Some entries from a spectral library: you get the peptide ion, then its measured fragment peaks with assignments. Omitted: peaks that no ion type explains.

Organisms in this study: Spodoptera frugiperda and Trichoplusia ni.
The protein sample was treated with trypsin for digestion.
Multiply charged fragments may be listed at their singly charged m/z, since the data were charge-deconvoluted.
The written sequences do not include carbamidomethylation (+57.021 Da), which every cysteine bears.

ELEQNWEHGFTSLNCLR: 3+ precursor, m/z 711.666
110.072 552 Imm-H
120.081 999 Imm-F
159.092 156 Imm-W
175.119 796 y1
215.139 718 a2
225.123 185 b2-H2O
243.133 141 b2
443.200 213 int(HGFT)
562.279 313 y4
602.798 237 y10²⁺
675.364 192 y5
762.396 257 y6
863.440 315 y7
1010.511 153 y8
1067.532 573 y9
1204.586 345 y10
Confidence in the match: 99%

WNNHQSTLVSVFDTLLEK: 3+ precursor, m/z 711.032
110.072 156 Imm-H
120.081 999 Imm-F
129.103 371 y1-H2O
130.086 190 y1-NH3
147.113 369 y1
159.092 720 Imm-W
159.112 397 int(VS-CO)
169.097 105 int(VS-H2O)
185.165 159 int(LV-CO)
187.108 205 int(VS)
187.144 104 int(TL-CO)
199.181 77 int(LL-CO)
213.160 116 int(LV)
215.139 182 int(TL)
217.081 85 int(DT)
227.175 91 int(LL)
243.133 90 int(LE)
258.145 256 y2-H2O
263.102 128 int(FD)
276.155 215 y2
312.156 105 int(DTL-H2O)
330.165 107 int(DTL)
346.141 173 int(FDT-H2O)
364.150 256 int(FDT)
389.239 340 y3
502.324 126 y4
552.232 87 b4
603.373 307 y5
680.289 155 b5
718.401 344 y6
850.355 472 b7-H2O
865.468 810 y7
868.373 76 b7
953.464 266 a8
963.447 141 b8-H2O
964.438 161 b8-H2O+i
964.534 159 y8
981.454 395 b8
1051.568 565 y9
1149.549 85 b10-H2O
1150.632 79 y10
Confidence in the match: 99%

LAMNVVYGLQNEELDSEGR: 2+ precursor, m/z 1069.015
136.076 73 Imm-Y
157.134 74 a2
175.119 108 y1
185.129 168 b2
186.123 116 int(NV-CO)
214.119 157 int(NV)
218.096 43 int(MN-CO)
232.140 236 y2
246.091 287 int(MN)
313.187 111 int(NVV)
316.169 68 b3
317.128 181 int(AMN)
345.159 213 int(MNV)
416.195 204 int(AMNV)
430.211 153 b4
448.215 580 y4
501.286 120 a5
512.254 137 b5-NH3
529.281 230 b5
563.241 139 y5
611.323 53 b6-NH3
628.350 45 b6
676.326 171 y6
805.369 136 y7
934.407 78 y8
1048.454 198 y9
1159.493 191 y10-NH3
1176.515 207 y10
1289.596 174 y11
1329.599 69 y12-NH3
1346.620 877 y12
1492.665 95 y13-NH3
1509.682 999 y13
1608.750 589 y14
1707.818 77 y15
Confidence in the match: 99%

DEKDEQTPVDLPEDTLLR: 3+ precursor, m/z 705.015
169.134 134 int(PV-CO)
171.113 46 int(TP-CO)
175.119 126 y1
197.128 68 int(PV)
199.108 61 int(TP)
199.181 45 int(LL-CO)
217.082 68 a2
227.103 49 int(PE)
227.175 31 int(LL)
245.077 46 b2
288.203 25 y2
312.155 333 int(PVD)
342.128 36 int(PED)
413.206 38 int(TPVD)
488.199 39 b4
502.335 167 y4
556.262 26 int(PEDTL)
617.244 33 b5
617.361 149 y5
745.296 36 b6
746.407 139 y6
828.333 110 b7-H2O
843.457 999 y7
846.343 103 b7
956.542 114 y8
1071.570 177 y9
1139.486 41 b10-H2O
1157.492 60 b10
1170.636 31 y10
1267.693 46 y11
Confidence in the match: 99%

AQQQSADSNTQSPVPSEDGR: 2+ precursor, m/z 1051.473
175.119 39 y1
183.076 58 b2-NH3
200.103 142 b2
216.098 19 int(QS)
232.141 323 y2
257.125 135 int(QQ)
274.104 21 int(SAD)
311.135 35 b3-NH3
326.146 18 int(QQS-H2O)
328.161 94 b3
344.156 22 int(QQS)
347.167 98 y3
402.162 14 int(QSAD)
439.197 15 b4-NH3
456.221 34 b4
476.211 35 y4
543.252 25 b5
563.243 46 y5
642.285 34 y6-H2O
643.270 49 y6-NH3
660.295 999 y6
729.313 19 b7
759.365 35 y7
856.416 392 y8
925.432 28 y9-H2O
942.927 17 y18-H2O²⁺
943.448 300 y9
1054.482 51 y10-NH3
1071.506 50 y10
1172.554 100 y11
1286.599 69 y12
1355.611 31 y13-H2O
1373.630 147 y13
1488.655 101 y14
1559.695 77 y15
1629.705 21 y16-NH3
1646.729 126 y16
1757.762 35 y17-NH3
1774.797 15 y17
Confidence in the match: 99%

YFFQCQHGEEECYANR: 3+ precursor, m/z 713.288
110.072 150 Imm-H
120.081 661 Imm-F
133.043 35 Imm-C(cam)
136.076 999 Imm-Y
158.093 40 y1-NH3
175.119 102 y1
186.088 21 int(AN)
195.088 18 int(HG)
272.136 25 y2-NH3
276.134 114 int(FQ)
283.144 668 a2
289.097 56 int(QC)
289.162 36 y2
311.139 155 b2
360.199 68 y3
417.154 19 int(QCQ)
436.165 40 int(FQC)
523.264 62 y4
683.293 99 y5
812.334 69 y6
941.378 79 y7
1070.421 45 y8
1110.421 22 y9-NH3
1127.442 317 y9
1247.475 18 y10-NH3
1264.501 289 y10
1374.542 52 y11-H2O
1392.559 35 y11
1535.568 40 y12-NH3
1552.591 137 y12
1663.626 156 y13-NH3
1680.642 22 y13
1809.701 28 y14-H2O
1827.717 165 y14
1974.785 39 y15
Confidence in the match: 99%